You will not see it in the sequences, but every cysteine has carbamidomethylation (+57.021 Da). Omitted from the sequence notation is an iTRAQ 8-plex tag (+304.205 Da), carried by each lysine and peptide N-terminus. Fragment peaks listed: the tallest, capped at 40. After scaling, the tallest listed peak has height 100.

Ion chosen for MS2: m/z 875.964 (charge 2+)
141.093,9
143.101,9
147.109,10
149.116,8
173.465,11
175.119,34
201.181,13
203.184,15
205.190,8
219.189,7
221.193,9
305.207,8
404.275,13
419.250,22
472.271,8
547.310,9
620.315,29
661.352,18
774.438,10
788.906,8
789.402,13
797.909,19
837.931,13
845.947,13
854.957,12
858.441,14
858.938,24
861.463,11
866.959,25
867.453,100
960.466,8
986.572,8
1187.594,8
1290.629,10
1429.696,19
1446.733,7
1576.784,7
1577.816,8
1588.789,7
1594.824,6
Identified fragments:
* 867.453 = prec-17^2
* 175.119 = y1
* 620.315 = y5
* 866.959 = prec-18^2
* 419.250 = b1
* 661.352 = b3
* 789.402 = b11^2 M+1
* 861.463 = b5
* 774.438 = b4
* 547.310 = b2
* 960.466 = y8-17
* 1187.594 = y10-17
* 788.906 = b11^2
* 1576.784 = b11
Rank 1: NQNLSNRPSFNR (confidence 99%)
Modified residues: only the fixed ones | Chemical formula: C66[13C]7H119N26[15N]O23 | Theoretical neutral mass: 1749.9177 Da | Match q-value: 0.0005 | Observed mass: 1749.913 Da

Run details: The sample derives from Sus scrofa domesticus. Conditions of this sample: run type: fraction series; strain: Duroc x Landrace x Large White crossbred; material: longissimus dorsi skeletal muscle; multiplexed diets: control (1.31% lysine), lysine deficiency (0.83% lysine), lysine rescue, pooled reference; fraction: 10. Proteolysis: trypsin. The measurements used Orbitrap Fusion as the mass spectrometer and HCD for fragmentation.